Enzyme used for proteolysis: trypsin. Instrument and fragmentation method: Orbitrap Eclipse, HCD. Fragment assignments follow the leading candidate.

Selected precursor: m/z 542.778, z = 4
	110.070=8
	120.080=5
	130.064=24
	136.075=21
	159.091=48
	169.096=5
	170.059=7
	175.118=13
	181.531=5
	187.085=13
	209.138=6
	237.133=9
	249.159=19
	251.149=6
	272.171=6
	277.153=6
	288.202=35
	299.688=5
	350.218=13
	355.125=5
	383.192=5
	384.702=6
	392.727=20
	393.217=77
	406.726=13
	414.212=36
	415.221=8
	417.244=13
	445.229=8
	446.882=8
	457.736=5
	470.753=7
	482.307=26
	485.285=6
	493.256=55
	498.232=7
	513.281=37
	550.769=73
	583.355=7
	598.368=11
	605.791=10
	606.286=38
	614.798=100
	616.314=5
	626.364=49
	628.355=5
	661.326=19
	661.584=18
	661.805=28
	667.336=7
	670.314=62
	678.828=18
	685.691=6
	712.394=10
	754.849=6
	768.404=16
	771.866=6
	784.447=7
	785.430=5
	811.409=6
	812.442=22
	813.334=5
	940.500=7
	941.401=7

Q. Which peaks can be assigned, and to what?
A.
y1	175.118
y2	288.202
y3	417.244
y6	785.430
y6^2	393.217
y7^2	457.736
y8^2	493.256
y9^2	550.769
y10^2	614.798
y11^2	678.828
y12^2	771.866
b2	277.153
b3	414.212
b4	513.281
b5	626.364
b6	812.442
b6^2	406.726
b7	940.500
b7^2	470.753
y6-NH3	768.404
y6-NH3^2	384.702
y10-H2O^2	605.791
y10-NH3^2	606.286
y11-NH3^2	670.314
a2	249.159
a4	485.285
a5	598.368
a6	784.447
int. HV-CO	209.138
int. HV	237.133
int. LH	251.149
int. LHV	350.218
int. EPRD	498.232
H immonium	110.070
Y immonium	136.075
W immonium	159.091

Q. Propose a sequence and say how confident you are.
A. YLHVLWQQDAEPRDELR [very strong]

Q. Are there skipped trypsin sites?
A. The enzyme failed to cut after R13, giving a count of 1.

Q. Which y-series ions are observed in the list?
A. y1, y2, y3, y6, y7, y8, y9, y10, y11 and y12.

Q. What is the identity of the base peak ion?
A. The peak at m/z 614.798 is y10^2: the last 10 residues (QDAEPRDELR), charge 2+.

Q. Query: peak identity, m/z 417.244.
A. The annotation at m/z 417.244 is y3, which stands for the last 3 residues (ELR), charge 1+.